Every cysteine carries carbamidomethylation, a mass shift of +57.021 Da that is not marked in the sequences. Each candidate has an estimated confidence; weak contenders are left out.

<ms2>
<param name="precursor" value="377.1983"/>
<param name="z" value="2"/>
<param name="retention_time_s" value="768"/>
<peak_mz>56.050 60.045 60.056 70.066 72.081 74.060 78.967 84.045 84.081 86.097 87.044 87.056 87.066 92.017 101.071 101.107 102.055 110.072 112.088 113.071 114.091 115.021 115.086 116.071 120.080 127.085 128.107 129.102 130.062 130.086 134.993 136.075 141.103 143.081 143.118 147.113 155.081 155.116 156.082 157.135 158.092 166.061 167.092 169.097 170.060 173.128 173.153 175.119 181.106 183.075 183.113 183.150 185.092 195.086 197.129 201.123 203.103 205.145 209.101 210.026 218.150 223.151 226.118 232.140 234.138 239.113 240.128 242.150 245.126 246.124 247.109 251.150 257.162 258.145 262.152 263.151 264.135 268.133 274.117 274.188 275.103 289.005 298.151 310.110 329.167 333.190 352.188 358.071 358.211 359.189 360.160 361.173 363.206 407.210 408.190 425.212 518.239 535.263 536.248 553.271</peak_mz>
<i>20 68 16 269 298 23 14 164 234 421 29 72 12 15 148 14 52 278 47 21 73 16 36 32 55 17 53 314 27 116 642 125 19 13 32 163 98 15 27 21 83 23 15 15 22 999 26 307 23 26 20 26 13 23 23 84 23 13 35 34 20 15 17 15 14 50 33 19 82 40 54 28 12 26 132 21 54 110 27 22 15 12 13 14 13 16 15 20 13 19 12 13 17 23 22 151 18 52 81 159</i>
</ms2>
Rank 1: LSAGYSR (prob. 0.85) or something else (prob. 0.15)
Calculated monoisotopic mass: 752.3817 Da
Matched intensity: 40%
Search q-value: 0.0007
From protein: Epithelial sodium channel subunit alpha (Scnn1a, Q61180)
Neutral mass: 752.382 Da
Peak identities:
Imm-S: 60.045
Imm-L/I: 86.097
Imm-R-NH3: 112.088
Imm-Y: 136.075
y1-NH3: 158.092
a2: 173.128
y1: 175.119
b2-H2O: 183.113
b2: 201.123
y2-NH3: 245.126
y2: 262.152
y5-H2O++: 268.133
y3-NH3: 408.190
y3: 425.212
y5-H2O: 535.263
y5-NH3: 536.248
y5: 553.271

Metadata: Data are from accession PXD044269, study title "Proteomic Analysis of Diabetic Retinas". Sample: Mus musculus. Experimental condition: strain: C57BL/6J; material: retina; extract: global proteome (no glycan enrichment). Digest: trypsin. Spectra were acquired by HCD fragmentation; the instrument was LTQ Orbitrap Velos.